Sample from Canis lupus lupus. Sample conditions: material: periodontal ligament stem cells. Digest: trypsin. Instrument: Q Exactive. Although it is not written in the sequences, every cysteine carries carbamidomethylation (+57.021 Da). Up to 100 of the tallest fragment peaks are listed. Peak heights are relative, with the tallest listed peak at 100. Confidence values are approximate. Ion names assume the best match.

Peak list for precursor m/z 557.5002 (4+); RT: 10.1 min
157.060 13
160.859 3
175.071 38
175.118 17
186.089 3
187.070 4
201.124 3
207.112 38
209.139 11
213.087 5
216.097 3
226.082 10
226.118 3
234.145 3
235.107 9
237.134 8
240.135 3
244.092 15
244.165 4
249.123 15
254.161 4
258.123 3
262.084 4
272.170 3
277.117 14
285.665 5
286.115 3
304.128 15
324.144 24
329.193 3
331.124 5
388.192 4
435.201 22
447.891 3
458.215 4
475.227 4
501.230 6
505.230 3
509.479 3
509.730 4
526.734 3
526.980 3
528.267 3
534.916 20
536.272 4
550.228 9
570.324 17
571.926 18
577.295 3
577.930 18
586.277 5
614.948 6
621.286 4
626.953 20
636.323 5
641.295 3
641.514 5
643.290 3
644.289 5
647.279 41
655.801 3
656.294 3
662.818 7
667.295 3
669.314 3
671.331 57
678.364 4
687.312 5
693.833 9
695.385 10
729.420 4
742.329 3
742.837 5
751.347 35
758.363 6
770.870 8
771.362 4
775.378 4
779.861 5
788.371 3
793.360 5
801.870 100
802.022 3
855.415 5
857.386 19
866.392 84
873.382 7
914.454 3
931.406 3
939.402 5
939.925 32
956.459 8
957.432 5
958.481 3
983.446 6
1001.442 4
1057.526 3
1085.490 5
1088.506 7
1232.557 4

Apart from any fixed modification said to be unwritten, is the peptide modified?
No modification to report.

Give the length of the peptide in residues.
Residues: 19.

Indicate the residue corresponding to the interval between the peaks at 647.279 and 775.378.
The residue matching the gap of 128.099 is lysine (K), residue mass 128.095.

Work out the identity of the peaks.
157.060 [b2-18] | 175.071 [b2] | 175.118 [y1] | 207.112 [internal SF-28] | 213.087 [internal PD] | 235.107 [internal SF] | 244.092 [b3-18] | 249.123 [internal FE-28] | 254.161 [internal PR] | 262.084 [internal TC] | 277.117 [internal FE] | 324.144 [y5^2] | 331.124 [b4-18] | 388.192 [y6^2] | 435.201 [y3] | 447.891 [y11^3] | 501.230 [y12^3] | 534.916 [y13^3] | 550.228 [y4] | 577.930 [y14^3] | 626.953 [y15^3] | 647.279 [y5] | 662.818 [y11-17^2] | 671.331 [y11^2] | 695.385 [internal PRPSEK] | 742.837 [y12-17^2] | 751.347 [y12^2] | 775.378 [y6] | 793.360 [y13-17^2] | 801.870 [y13^2] | 857.386 [y14-18^2] | 866.392 [y14^2] | 931.406 [y15-17^2] | 939.925 [y15^2] | 983.446 [y16^2] | 1088.506 [y9]

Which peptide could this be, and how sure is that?
SSSSFETCPRPSEKPDMER
P(correct): 0.99

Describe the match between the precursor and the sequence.
From the calculated m/z, 557.4993, an error of +1.6 ppm follows.

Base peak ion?
The peak at m/z 801.870 is y13^2: the last 13 residues (TCPRPSEKPDMER), charge 2+.